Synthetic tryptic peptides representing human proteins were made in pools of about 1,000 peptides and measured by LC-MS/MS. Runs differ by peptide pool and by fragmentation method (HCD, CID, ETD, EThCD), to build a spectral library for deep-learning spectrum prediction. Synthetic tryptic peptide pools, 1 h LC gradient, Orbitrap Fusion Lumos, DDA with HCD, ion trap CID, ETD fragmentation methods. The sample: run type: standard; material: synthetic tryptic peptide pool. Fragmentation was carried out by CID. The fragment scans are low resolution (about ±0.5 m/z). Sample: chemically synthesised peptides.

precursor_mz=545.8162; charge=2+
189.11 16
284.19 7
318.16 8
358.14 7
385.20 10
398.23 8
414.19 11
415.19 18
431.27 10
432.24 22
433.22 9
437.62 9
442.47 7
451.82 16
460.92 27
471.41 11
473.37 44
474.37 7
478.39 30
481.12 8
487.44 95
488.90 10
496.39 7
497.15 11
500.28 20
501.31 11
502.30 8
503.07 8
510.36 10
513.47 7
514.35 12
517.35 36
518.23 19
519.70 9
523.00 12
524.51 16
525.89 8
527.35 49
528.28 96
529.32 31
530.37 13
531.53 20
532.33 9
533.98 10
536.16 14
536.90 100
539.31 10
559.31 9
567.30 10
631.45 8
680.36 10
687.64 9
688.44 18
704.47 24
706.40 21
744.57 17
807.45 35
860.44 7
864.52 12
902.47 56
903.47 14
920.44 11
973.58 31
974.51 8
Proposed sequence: GLLTFRDVAV (confidence 99%)
Explained intensity: 40%; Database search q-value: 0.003; Precursor neutral mass: 1089.618 Da; Order not fixed by the main ion series: D7-V8
Peak identities: y2 at 189.11; y5 at 559.31; y6 at 706.40; y7 at 807.45; y8 at 920.44; y8 2+ at 460.92; y9 2+ at 517.35; b3 at 284.19; b6 at 688.44; b8 at 902.47; b9 at 973.58; b9 2+ at 487.44; b5-H2O at 514.35; b4 or y4-H2O at 385.20; p-H2O 2+ at 536.90; b9 M+1 at 974.51